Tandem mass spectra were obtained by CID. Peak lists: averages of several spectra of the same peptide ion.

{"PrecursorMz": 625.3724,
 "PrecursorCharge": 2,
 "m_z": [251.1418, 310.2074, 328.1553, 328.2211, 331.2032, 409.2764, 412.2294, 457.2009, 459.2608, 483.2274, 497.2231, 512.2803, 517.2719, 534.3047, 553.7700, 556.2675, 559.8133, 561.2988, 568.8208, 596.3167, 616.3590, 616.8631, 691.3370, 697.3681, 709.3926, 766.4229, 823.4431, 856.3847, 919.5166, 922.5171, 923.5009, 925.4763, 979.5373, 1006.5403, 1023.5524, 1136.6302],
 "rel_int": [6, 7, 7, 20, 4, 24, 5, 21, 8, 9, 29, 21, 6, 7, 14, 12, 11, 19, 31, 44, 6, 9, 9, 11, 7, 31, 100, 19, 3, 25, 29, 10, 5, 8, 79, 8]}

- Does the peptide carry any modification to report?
  Negative.

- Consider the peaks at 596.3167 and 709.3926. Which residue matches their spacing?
  Here the gap is 113.0759, a match for leucine or isoleucine (L/I) with its residue mass of 113.0841.

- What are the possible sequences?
  ILTVGGLHQVGR - near certain

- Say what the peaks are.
  int. LH 251.14
b3-H2O 310.21
b3 328.22
y3 331.20
b4-H2O 409.28
y8 2+ 412.23
y4 459.26
y10 2+ 512.28
y11-H2O 2+ 559.81
y11 2+ 568.82
y5 596.32
p-H2O 2+ 616.36
p-NH3 2+ 616.86
y6 709.39
y7 766.42
y8 823.44
b9 919.52
y9 922.52
y10-NH3 1006.54
y10 1023.55
y11 1136.63

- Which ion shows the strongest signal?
  The m/z 823.4431 peak is y8, meaning the last 8 residues (GGLHQVGR), charge 1+.

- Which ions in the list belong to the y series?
  y3, y4, y5, y6, y7, y8, y9, y10 and y11.

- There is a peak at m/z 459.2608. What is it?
  The ion observed at m/z 459.2608 is y4. It represents the last 4 residues (QVGR), charge 1+.

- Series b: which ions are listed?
  b3 and b9.